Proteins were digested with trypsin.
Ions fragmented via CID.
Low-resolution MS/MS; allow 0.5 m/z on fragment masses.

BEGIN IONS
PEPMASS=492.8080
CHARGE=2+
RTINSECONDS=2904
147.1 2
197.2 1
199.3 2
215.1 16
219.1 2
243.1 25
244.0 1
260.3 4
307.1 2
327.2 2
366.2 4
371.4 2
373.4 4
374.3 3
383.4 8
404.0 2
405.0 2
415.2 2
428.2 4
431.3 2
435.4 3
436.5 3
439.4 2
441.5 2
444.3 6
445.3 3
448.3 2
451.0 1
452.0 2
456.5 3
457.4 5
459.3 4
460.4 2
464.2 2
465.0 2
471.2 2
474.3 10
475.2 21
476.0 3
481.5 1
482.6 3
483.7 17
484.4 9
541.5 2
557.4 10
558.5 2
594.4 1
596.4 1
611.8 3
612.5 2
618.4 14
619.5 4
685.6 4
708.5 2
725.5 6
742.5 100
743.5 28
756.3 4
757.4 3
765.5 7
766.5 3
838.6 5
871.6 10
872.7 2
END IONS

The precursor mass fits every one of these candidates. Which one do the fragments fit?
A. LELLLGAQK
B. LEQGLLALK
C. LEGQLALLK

Candidate C. The b and y ions that match come to 7 for A, 13 for B and 16 for C.

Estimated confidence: firm
Explained peaks: y7 = 742.5; y7 M+1 = 743.5; b2 = 243.1; prec-H2O^2 = 483.7; a2 = 215.1; y8 = 871.6; y5 = 557.4; y4 = 444.3; b8 = 838.6; y3 = 373.4; b4 = 428.2; y2 = 260.3; y6 = 685.6; y8^2 = 436.5; b7-NH3 = 708.5; y8 M+1 = 872.7; y5 M+1 = 558.5